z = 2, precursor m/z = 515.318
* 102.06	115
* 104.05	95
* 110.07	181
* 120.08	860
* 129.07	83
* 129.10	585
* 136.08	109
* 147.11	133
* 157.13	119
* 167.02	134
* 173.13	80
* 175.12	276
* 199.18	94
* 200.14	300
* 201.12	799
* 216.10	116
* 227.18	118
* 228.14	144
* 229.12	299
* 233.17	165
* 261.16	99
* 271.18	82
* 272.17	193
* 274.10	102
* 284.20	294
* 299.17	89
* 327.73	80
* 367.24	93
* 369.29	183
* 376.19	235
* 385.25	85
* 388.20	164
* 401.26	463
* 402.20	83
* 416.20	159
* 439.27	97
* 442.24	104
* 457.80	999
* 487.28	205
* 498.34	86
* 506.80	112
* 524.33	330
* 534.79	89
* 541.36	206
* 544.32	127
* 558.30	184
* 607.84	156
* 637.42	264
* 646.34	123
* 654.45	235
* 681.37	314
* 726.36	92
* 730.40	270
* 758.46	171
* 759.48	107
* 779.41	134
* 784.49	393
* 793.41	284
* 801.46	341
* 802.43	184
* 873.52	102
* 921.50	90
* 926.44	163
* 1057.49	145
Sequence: DIFILRPR - very strong
Elemental formula: C48H80N14O11 | Theoretical neutral mass: 1028.6131 Da | Protein: Protein translocase subunit SecD (secD, Q72B20) | Protein positions: 85-92 | Order not shown by the fragments: L5-R6
Explained peaks:
- imm F, 120.08
- y1, 175.12
- internal-IL-CO, 199.18
- a2, 201.12
- internal-IL, 227.18
- b2, 229.12
- internal-IF-CO, 233.17
- internal-IF, 261.16
- y4²⁺, 271.18
- y2, 272.17
- y5²⁺, 327.73
- b3, 376.19
- y6²⁺, 401.26
- y7²⁺, 457.80
- precursor-NH3²⁺, 506.80
- y4-NH3, 524.33
- y4, 541.36
- y5-NH3, 637.42
- y5, 654.45
- b6, 758.46
- y6-NH3, 784.49

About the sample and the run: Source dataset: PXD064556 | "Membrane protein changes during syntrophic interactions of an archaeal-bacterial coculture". Species in the dataset: Nitratidesulfovibrio vulgaris str. Hildenborough and Methanococcus maripaludis S2. Conditions of this sample: material: whole cells; medium: CCMA medium, anaerobic, 37 °C; time: stationary phase. Proteolysis: trypsin. The measurements used Orbitrap Exploris 480 as the mass spectrometer and HCD for fragmentation.